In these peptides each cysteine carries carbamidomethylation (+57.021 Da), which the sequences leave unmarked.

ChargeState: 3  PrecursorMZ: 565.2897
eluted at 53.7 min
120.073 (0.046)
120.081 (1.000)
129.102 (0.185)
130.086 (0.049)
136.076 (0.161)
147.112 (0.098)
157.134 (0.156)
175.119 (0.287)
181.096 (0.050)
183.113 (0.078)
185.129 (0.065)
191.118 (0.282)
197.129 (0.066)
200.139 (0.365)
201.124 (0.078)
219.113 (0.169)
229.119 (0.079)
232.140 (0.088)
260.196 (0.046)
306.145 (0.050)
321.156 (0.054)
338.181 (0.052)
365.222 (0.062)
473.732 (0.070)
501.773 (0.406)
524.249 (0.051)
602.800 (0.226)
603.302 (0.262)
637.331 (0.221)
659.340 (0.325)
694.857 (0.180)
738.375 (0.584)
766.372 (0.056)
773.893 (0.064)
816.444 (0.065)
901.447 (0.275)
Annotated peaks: 175.119 -> y1 | 232.140 -> y2 | 181.096 -> y3++ | 365.222 -> y6++ | 501.773 -> y9++ | 602.800 -> y11++ | 659.340 -> y12++ | 694.857 -> y13++ | 738.375 -> y14++ | 773.893 -> y15++ | 219.113 -> b2 | 306.145 -> b3 | 191.118 -> a2 | 157.134 -> internal AL-CO | 183.113 -> internal LS-H2O | 185.129 -> internal AL | 201.124 -> internal LS | 229.119 -> internal VE | 120.081 -> F immonium | 603.302 -> y11++ isotope
Proposed peptide: FASALSDSGEIRVEGR [high]
Modifications: none
Formula: C71H116N22O26
Monoisotopic mass: 1692.8431 Da
Precursor error: +2.5 ppm
Cleavages seen: 10 of 15
Species: Solanum lycopersicum

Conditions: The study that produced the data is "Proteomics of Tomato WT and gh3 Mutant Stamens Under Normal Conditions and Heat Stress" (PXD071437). The sample under study is from Solanum lycopersicum. Proteomes of tomato Micro-Tom wild type and gh3 mutant stamens are compared. Stamens from 10 mm buds were sampled under normal conditions and after 5 days of heat stress. The design tests genotype and heat effects. Sample details: strain: Micro-Tom; material: stamens from 10 mm floral buds. The peptides come from proteins digested with trypsin. The mass spectrometer used for acquisition was Q Exactive.